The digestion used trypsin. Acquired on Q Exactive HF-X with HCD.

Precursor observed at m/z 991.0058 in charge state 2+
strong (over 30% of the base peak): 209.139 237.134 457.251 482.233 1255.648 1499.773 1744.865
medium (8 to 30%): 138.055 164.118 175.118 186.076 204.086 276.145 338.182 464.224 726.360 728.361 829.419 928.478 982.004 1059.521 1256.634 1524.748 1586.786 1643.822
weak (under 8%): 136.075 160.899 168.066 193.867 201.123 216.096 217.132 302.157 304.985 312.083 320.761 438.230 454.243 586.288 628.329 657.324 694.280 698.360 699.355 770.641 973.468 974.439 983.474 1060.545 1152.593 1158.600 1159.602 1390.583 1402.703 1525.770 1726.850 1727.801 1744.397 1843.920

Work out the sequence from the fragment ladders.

Precursor m/z 991.0058 at 2+ works out to 1979.997 Da neutral mass.

y ions in order from the C-terminus, measured from water plus a proton (19.018):
y1 175.118: +156.100 = R
y(n) 457.251: +282.133 = a gap (residues unknown)
y(n) 586.288: +129.037 = E
y(n) 657.324: +71.036 = A
y(n) 728.361: +71.037 = A
y(n) 829.419: +101.058 = T
y(n) 928.478: +99.059 = V
y(n) 1059.521: +131.043 = M
y(n) 1158.600: +99.079 = V
y(n) 1255.648: +97.048 = P
y(n) 1402.703: +147.055 = F
y(n) 1499.773: +97.070 = P
y(n) 1586.786: +87.013 = S
y(n) 1643.822: +57.036 = G
y(n) 1744.865: +101.043 = T
y(n) 1843.920: +99.055 = V
Spacing between the final y ion and MH+: 137.08 = H

From the N-terminus, the b series, with one proton (1.007) as its origin:
b2 237.134: +236.127 = a gap that fits H + V (order open)
b3 338.182: +101.048 = T
b5 482.233: +144.051 = a gap that fits G + S (order open)
b7 726.360: +244.127 = a gap that fits F + P, or L/I + M (order open)
b(n) 1152.593: +426.233 = a gap (residues unknown)
b(n) 1524.748: +372.155 = maybe W + W

What the steps support is HVTGSPFPVMVTAAE<282.133>R; they leave the rest open.

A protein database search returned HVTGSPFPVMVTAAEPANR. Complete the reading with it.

PAN accounts for the 282.133 gap (calc. 282.133).
The whole peptide comes to 1979.989 Da, against 1979.997 measured.

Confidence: secure
Peak identities: 175.118 -> y1, 457.251 -> y4, 586.288 -> y5, 657.324 -> y6, 728.361 -> y7, 829.419 -> y8, 928.478 -> y9, 1059.521 -> y10, 1158.600 -> y11, 1255.648 -> y12, 628.329 -> y12²⁺, 1402.703 -> y13, 1499.773 -> y14, 1586.786 -> y15, 1643.822 -> y16, 1744.865 -> y17, 1843.920 -> y18, 237.134 -> b2, 338.182 -> b3, 482.233 -> b5, 726.360 -> b7, 1152.593 -> b11, 698.360 -> b14²⁺, 1524.748 -> b15, 1726.850 -> y17-H2O, 464.224 -> b5-H2O, 209.139 -> a2, 454.243 -> a5, 982.004 -> parent-H2O²⁺, 201.123 -> VT internal, 1159.602 -> y11 isotope